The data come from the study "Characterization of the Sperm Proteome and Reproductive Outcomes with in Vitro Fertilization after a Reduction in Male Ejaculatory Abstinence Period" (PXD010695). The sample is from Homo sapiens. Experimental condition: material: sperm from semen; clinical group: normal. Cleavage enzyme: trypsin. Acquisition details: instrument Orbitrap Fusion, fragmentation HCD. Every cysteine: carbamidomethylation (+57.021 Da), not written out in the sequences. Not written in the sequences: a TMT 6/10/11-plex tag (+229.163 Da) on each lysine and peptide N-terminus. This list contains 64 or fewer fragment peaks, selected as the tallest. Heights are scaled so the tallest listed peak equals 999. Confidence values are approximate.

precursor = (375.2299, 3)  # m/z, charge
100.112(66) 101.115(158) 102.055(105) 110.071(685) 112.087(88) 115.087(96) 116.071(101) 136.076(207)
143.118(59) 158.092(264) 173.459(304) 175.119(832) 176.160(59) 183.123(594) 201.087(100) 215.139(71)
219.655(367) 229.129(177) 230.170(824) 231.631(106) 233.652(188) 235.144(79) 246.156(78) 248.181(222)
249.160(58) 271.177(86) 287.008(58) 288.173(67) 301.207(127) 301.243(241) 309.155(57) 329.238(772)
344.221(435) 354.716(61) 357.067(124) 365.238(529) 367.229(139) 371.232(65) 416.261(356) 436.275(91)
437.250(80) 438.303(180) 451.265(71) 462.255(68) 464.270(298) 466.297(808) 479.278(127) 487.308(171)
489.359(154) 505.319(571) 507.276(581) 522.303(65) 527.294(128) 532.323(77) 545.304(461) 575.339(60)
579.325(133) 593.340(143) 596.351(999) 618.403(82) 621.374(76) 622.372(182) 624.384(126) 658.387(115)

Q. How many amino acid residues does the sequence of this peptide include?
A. Residue count: 8.

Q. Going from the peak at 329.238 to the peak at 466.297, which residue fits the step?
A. It works out to 137.059, which fits histidine (H) (residue mass 137.059).

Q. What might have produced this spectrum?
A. VHLEAVAR
Est. probability: 99%

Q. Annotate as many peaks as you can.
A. 175.119 -> y1; 246.156 -> y2; 416.261 -> y4; 545.304 -> y5; 658.387 -> y6; 329.238 -> b1; 466.297 -> b2; 233.652 -> b2++; 354.716 -> b4++; 158.092 -> y1-NH3; 229.129 -> y2-NH3; 527.294 -> y5-H2O; 301.243 -> a1; 438.303 -> a2; 102.055 -> Imm-E; 110.071 -> Imm-H; 112.087 -> Imm-R-NH3; 230.170 -> tag ion

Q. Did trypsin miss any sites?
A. Count: 0.